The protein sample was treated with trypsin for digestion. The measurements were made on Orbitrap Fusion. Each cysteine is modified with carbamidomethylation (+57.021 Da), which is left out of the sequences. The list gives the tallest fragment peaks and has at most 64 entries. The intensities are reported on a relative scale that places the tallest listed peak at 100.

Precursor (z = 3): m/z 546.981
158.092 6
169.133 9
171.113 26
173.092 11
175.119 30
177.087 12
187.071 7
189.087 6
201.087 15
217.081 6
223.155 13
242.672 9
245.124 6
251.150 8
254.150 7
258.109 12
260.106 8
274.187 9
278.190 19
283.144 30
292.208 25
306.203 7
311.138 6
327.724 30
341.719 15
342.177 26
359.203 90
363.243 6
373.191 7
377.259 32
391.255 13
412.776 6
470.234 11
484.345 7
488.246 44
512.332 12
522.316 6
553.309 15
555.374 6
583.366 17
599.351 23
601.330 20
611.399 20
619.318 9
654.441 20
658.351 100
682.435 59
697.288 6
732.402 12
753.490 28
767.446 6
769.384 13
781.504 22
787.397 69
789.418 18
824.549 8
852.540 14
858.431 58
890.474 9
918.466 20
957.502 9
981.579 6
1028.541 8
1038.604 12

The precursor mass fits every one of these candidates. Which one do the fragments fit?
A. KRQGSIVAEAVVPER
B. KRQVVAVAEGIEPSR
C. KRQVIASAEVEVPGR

Chosen: B (KRQVVAVAEGIEPSR). The counts of b and y ions that match are 2 for A, 19 for B and 2 for C.

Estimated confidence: confident
Marked peaks:
y1 175.119
y3 359.203
y4 488.246
y5 601.330
y6 658.351
y7 787.397
y8 858.431
y9 957.502
y10 1028.541
b4 512.332
b5 611.399
b5²⁺ 306.203
b6 682.435
b6²⁺ 341.719
b7 781.504
b7²⁺ 391.255
b8 852.540
b9 981.579
b10 1038.604
y1-NH3 158.092
y2-NH3 245.124
y3-NH3 342.177
y4-H2O 470.234
y7-H2O 769.384
a6 654.441
a8 824.549
internal VA 171.113
internal AE-CO 173.092
internal EG 187.071
internal AE 201.087
internal AEG 258.109